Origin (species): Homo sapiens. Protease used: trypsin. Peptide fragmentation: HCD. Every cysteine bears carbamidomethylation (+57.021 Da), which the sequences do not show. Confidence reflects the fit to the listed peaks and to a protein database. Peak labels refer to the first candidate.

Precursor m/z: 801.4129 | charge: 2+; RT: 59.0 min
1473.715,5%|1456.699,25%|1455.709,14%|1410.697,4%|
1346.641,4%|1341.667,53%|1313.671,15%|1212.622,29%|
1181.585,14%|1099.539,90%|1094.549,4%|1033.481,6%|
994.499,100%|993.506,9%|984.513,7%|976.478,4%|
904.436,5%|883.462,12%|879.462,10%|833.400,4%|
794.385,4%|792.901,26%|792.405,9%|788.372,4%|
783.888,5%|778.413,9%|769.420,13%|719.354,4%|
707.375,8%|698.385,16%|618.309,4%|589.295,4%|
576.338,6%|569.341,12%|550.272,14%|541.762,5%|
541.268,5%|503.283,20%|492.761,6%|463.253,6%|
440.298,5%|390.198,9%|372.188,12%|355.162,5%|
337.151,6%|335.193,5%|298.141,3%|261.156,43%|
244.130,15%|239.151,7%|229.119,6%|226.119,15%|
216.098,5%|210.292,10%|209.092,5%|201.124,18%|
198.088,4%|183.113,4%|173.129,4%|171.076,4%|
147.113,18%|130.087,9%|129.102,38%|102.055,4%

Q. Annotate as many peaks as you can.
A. 1099.539 (b10), 1341.667 (b12), 261.156 (y2), 129.102 (y1-H2O), 1212.622 (b11), 792.901 (parent-NH3++), 503.283 (y4), 201.124 (DL-CO internal), 147.113 (y1), 698.385 (b6), 1313.671 (a12), 244.130 (y2-NH3), 1455.709 (b13), 550.272 (b10++), 769.420 (b7), 569.341 (b5), 372.188 (y3-H2O), 883.462 (b8), 390.198 (y3), 130.087 (y1-NH3), 792.405 (parent-H2O++), 239.151 (b2-NH3), 984.513 (b9), 229.119 (DL internal), 492.761 (b9++), 1033.481 (y9), 216.098 (NT internal), 541.762 (b10-NH3++), 440.298 (b4), 541.268 (b10-H2O++), 904.436 (y8), 618.309 (y5), 1346.641 (y12), 719.354 (y6), 102.055 (imm(E)), 833.400 (y7), 198.088 (NT-H2O internal)

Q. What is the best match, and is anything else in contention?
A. VRALEEANTDLENK
Conf.: confident, 99%
Competing matches: nothing close

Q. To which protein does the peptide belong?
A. Keratin, type I cytoskeletal 24 (KRT24, Q2M2I5), residues 158 to 171.

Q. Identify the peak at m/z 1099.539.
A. The ion at m/z 1099.539 is b10, corresponding to the first 10 residues (VRALEEANTD), charge 1+.